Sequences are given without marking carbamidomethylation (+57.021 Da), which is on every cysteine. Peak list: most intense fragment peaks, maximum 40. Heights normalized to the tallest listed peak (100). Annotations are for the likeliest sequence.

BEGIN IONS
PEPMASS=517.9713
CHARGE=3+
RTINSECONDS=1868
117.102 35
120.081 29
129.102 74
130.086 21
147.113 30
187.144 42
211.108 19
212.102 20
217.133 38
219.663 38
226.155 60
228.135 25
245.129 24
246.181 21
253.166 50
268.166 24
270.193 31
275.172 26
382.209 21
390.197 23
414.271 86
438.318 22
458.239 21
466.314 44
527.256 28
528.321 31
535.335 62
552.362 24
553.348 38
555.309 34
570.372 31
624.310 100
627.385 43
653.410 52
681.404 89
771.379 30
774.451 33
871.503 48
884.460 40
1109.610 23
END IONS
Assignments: 147.11 y1 +K | 246.18 y2 +V | 414.27 y4 +PA | 627.39 y6 +VN | 774.45 y7 +F | 871.50 y8 +P | 270.19 b2 +IR | 466.31 b4 +PV | 553.35 b5 +S | 681.40 b6 +Q | 129.10 y1-H2O | 130.09 y1-NH3 | 253.17 b2-NH3 | 535.34 b5-H2O | 438.32 a4 | 653.41 a6 | 212.10 int(NP) | 217.13 int(PF-CO) | 245.13 int(PF) | 268.17 int(PAV) | 382.21 int(VNPA) | 458.24 int(PFVN) | 120.08 imm. F
Sequence: IRPVSQPFVNPAVK, very strong, 99%
PTMs: none | Formula: C72H118N20O18 | Matched intensity: 60% | Backbone bonds with an ion: 9 of 13 | Residues whose order the peaks leave open: I1-R2, P3-V4, V9-N10, P11-A12

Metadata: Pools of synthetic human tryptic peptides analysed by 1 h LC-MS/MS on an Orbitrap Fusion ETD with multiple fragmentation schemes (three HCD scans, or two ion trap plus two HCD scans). Sample details: run type: standard. Fragmentation = HCD. No biological sample was used; the peptides were synthesised.